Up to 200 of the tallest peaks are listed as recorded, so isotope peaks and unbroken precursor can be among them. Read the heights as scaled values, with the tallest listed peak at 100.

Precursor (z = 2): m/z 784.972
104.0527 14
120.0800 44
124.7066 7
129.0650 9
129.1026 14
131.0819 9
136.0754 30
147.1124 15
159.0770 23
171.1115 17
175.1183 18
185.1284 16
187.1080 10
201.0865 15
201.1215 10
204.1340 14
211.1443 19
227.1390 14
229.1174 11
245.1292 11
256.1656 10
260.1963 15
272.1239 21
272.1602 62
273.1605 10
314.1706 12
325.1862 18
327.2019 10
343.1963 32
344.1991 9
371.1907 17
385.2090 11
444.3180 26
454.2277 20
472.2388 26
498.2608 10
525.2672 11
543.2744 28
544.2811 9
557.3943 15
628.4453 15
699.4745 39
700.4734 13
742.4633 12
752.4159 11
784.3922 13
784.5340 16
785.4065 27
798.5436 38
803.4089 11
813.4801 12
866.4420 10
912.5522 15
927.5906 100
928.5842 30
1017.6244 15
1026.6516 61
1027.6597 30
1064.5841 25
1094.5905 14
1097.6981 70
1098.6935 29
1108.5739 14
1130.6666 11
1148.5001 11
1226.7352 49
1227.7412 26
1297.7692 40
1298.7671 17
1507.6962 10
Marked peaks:
y1 +K: 147.1124
y2 +L: 260.1963
y4 +AI: 444.3180
y5 +L: 557.3943
y6 +A: 628.4453
y7 +A: 699.4745
y8 +V: 798.5436
y9 +E: 927.5906
y10 +V: 1026.6516
y11 +A: 1097.6981
y12 +E: 1226.7352
y13 +A: 1297.7692
b2 +SA: 159.0770
b3 +L: 272.1602
b4 +A: 343.1963
b5 +E: 472.2388
b6 +A: 543.2744
y1-H2O: 129.1026
b4-H2O: 325.1862
b5-H2O: 454.2277
b6-H2O: 525.2672
a2: 131.0819
int(AV): 171.1115
int(AL): 185.1284
int(AE): 201.0865
int(VE-CO): 201.1215
int(VE): 229.1174
int(ALA): 256.1656
int(AEA): 272.1239
int(LAE): 314.1706
int(AALA): 327.2019
int(AEAV): 371.1907
int(ALAE): 385.2090
b3 isotope: 273.1605
b4 isotope: 344.1991
b6 isotope: 544.2811
y7 isotope: 700.4734
y10 isotope: 1027.6597
y11 isotope: 1098.6935
y12 isotope: 1227.7412
y13 isotope: 1298.7671
Candidate sequences:
1) SALAEAVEVAALAILK - 0.90
Formula: C71H125N17O22
Calculated mass: 1567.9185 Da
Intensity explained: 69%
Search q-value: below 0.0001
Observed mass: 1567.929 Da

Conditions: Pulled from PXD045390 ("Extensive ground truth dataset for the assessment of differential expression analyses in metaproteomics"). Enzyme: trypsin. For these measurements the instrument was Orbitrap Exploris 480 and fragmentation was done by HCD.